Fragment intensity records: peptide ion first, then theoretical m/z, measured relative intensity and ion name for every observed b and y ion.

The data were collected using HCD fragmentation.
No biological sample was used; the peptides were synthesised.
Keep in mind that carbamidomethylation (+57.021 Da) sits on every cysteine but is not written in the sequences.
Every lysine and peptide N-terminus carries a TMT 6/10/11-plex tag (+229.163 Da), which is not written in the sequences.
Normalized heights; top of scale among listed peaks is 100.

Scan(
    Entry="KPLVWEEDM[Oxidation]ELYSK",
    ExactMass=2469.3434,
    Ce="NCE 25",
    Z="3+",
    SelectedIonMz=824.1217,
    peaks=[(294.218, 9, "b1(2+)"), (376.276, 30, "y1"), (399.286, 6, "b3(2+)"), (448.820, 29, "b4(2+)"), (463.308, 70, "y2"), (508.270, 4, "y6(2+)"), (541.860, 21, "b5(2+)"), (565.784, 1, "y7(2+)"), (587.428, 19, "b1"), (606.381, 42, "b6(2+)"), (626.371, 100, "y3"), (630.305, 2, "y8(2+)"), (670.903, 32, "b7(2+)"), (728.416, 68, "b8(2+)"), (739.455, 40, "y4"), (787.866, 5, "y10(2+)"), (801.934, 36, "b9(2+)"), (866.455, 81, "b10(2+)"), (868.498, 22, "y5"), (896.633, 12, "b4"), (922.997, 93, "b11(2+)"), (942.469, 9, "y13(2+)"), (1004.529, 52, "b12(2+)"), (1015.533, 19, "y6"), (1048.045, 17, "b13(2+)"), (1082.713, 6, "b5"), (1130.560, 12, "y7"), (1211.755, 7, "b6"), (1259.603, 14, "y8"), (1340.798, 6, "b7"), (1388.645, 5, "y9"), (1455.825, 4, "b8"), (1574.725, 4, "y10")]
)

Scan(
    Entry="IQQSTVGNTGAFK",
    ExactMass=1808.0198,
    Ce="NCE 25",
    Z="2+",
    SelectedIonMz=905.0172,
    peaks=[(343.254, 100, "b1"), (376.276, 50, "y1"), (886.520, 50, "b6"), (923.515, 100, "y7"), (1466.780, 50, "y12")]
)

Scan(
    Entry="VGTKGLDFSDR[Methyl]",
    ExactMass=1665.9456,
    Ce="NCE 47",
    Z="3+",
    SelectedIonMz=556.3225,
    peaks=[(189.135, 100, "y1"), (304.162, 4, "y2"), (329.239, 15, "b1"), (386.260, 9, "b2"), (391.194, 4, "y3"), (422.786, 4, "b4(2+)"), (451.297, 8, "b5(2+)"), (487.308, 7, "b3"), (507.839, 2, "b6(2+)"), (538.262, 45, "y4"), (565.353, 27, "b7(2+)"), (590.830, 1, "y8(2+)"), (653.289, 5, "y5"), (669.864, 4, "y10(2+)"), (739.916, 1, "b10(2+)"), (766.373, 1, "y6"), (823.394, 8, "y7"), (1338.721, 1, "y10")]
)

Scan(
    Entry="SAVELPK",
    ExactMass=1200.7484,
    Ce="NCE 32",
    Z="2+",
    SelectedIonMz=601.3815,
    peaks=[(317.202, 26, "b1"), (376.276, 9, "y1"), (388.239, 27, "b2"), (473.328, 100, "y2"), (487.308, 31, "b3"), (586.413, 29, "y3"), (616.350, 57, "b4"), (715.455, 24, "y4"), (729.434, 57, "b5"), (814.524, 14, "y5"), (885.561, 13, "y6")]
)

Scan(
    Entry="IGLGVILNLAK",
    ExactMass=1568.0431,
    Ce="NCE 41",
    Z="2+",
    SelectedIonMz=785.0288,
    peaks=[(343.254, 56, "b1"), (376.276, 77, "y1"), (400.276, 68, "b2"), (447.313, 59, "y2"), (513.360, 41, "b3"), (560.397, 31, "y3"), (570.381, 99, "b4"), (669.450, 100, "b5"), (674.440, 42, "y4"), (782.534, 61, "b6"), (787.524, 40, "y5"), (895.618, 27, "b7"), (900.608, 24, "y6"), (999.676, 5, "y7"), (1009.661, 34, "b8"), (1056.698, 15, "y8"), (1122.745, 12, "b9"), (1169.782, 3, "y9"), (1193.782, 6, "b10"), (1226.803, 16, "y10")]
)

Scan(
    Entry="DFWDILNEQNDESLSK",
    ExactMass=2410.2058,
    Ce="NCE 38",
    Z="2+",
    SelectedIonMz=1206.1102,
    peaks=[(345.197, 34, "b1"), (376.276, 13, "y1"), (463.308, 19, "y2"), (492.266, 22, "b2"), (576.392, 7, "y3"), (663.424, 12, "y4"), (678.345, 10, "b3"), (793.372, 100, "b4"), (906.456, 21, "b5"), (907.493, 9, "y6"), (1019.540, 11, "b6"), (1021.536, 5, "y7"), (1133.583, 7, "b7"), (1149.595, 4, "y8"), (1262.625, 4, "b8"), (1278.637, 3, "y9"), (1390.684, 2, "b9"), (1392.680, 5, "y10"), (1505.765, 4, "y11"), (1618.849, 2, "y12")]
)

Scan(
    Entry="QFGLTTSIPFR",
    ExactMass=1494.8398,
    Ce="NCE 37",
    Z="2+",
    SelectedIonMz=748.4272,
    peaks=[(175.119, 94, "y1"), (358.229, 100, "b1"), (419.240, 63, "y3"), (505.297, 28, "b2"), (532.324, 17, "y4"), (562.319, 43, "b3"), (619.356, 15, "y5"), (675.403, 62, "b4"), (720.404, 21, "y6"), (776.450, 23, "b5"), (821.452, 22, "y7"), (877.498, 33, "b6"), (934.536, 16, "y8"), (964.530, 57, "b7"), (991.557, 47, "y9"), (1077.614, 24, "b8"), (1138.625, 80, "y10")]
)

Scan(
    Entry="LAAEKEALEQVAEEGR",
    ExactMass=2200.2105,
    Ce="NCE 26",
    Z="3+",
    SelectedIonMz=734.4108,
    peaks=[(175.119, 15, "y1"), (232.140, 94, "y2"), (343.254, 31, "b1"), (361.183, 43, "y3"), (414.291, 13, "b2"), (485.328, 9, "b3"), (486.318, 19, "b5(2+)"), (490.226, 9, "y4"), (550.839, 57, "b6(2+)"), (561.263, 17, "y5"), (586.358, 48, "b7(2+)"), (614.371, 22, "b4"), (642.900, 44, "b8(2+)"), (660.331, 11, "y6"), (707.421, 69, "b9(2+)"), (771.451, 65, "b10(2+)"), (788.390, 28, "y7"), (794.431, 52, "y12(2+)"), (820.985, 57, "b11(2+)"), (856.503, 35, "b12(2+)"), (858.952, 9, "y13(2+)"), (894.470, 22, "y14(2+)"), (917.432, 22, "y8"), (921.025, 85, "b13(2+)"), (929.989, 74, "y15(2+)"), (985.546, 100, "b14(2+)"), (1014.057, 30, "b15(2+)"), (1030.516, 17, "y9"), (1101.553, 20, "y10")]
)

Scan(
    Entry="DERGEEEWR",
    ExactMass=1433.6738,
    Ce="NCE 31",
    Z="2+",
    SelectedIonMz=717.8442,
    peaks=[(175.119, 13, "y1"), (345.197, 14, "b1"), (361.198, 52, "y2"), (474.240, 4, "b2"), (481.228, 6, "y7(2+)"), (490.241, 7, "y3"), (537.749, 1, "b7(2+)"), (545.749, 100, "y8(2+)"), (619.283, 6, "y4"), (630.341, 2, "b3"), (630.788, 4, "b8(2+)"), (805.348, 6, "y6"), (816.405, 6, "b5"), (945.448, 7, "b6"), (961.449, 3, "y7"), (1074.490, 36, "b7"), (1090.491, 9, "y8"), (1260.569, 7, "b8")]
)

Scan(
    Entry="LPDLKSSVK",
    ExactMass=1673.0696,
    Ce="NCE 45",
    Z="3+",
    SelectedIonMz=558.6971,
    peaks=[(343.254, 100, "b1"), (376.276, 62, "y1"), (440.307, 3, "b2"), (475.344, 20, "y2"), (503.837, 8, "y5(2+)"), (513.342, 3, "b5(2+)"), (555.334, 52, "b3"), (556.858, 2, "b6(2+)"), (560.379, 41, "y6(2+)"), (562.376, 26, "y3"), (600.374, 5, "b7(2+)"), (617.892, 6, "y7(2+)"), (649.408, 51, "y4"), (649.908, 1, "b8(2+)"), (666.419, 43, "y8(2+)"), (668.418, 7, "b4"), (1006.666, 2, "y5"), (1119.750, 1, "y6"), (1234.777, 1, "y7"), (1331.830, 1, "y8")]
)

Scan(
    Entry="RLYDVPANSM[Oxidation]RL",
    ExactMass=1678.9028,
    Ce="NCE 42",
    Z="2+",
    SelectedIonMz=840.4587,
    peaks=[(288.203, 8, "y2"), (386.271, 27, "b1"), (487.287, 7, "b6(2+)"), (499.355, 4, "b2"), (522.806, 8, "b7(2+)"), (579.827, 13, "b8(2+)"), (623.343, 9, "b9(2+)"), (662.419, 8, "b3"), (777.446, 100, "b4"), (876.514, 12, "b5"), (903.472, 2, "y8"), (1044.604, 5, "b7"), (1158.647, 4, "b8"), (1245.679, 2, "b9")]
)